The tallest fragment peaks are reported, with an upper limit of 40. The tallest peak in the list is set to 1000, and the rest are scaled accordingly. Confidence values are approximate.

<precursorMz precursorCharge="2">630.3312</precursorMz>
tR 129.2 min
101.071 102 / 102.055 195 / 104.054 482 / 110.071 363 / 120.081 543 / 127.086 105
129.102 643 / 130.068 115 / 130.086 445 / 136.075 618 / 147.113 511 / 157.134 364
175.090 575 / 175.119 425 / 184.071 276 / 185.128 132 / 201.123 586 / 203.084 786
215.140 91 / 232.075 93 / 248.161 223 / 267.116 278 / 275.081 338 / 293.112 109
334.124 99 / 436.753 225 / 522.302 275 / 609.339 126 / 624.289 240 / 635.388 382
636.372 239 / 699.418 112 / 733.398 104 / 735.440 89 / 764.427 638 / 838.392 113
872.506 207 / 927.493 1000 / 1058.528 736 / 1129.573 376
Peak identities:
101.071 → immonium Q
110.071 → immonium H
120.081 → immonium F
129.102 → y1-H2O
130.086 → y1-NH3
147.113 → y1
248.161 → y2
275.081 → b2
436.753 → y7²⁺
624.289 → b5
636.372 → y5
735.440 → y6
872.506 → y7
ID: [Carbamyl]-C[Carbamidomethyl]ALHVFQLTK (confidence 0.35)

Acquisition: For digestion, trypsin was used. Measured on Q Exactive.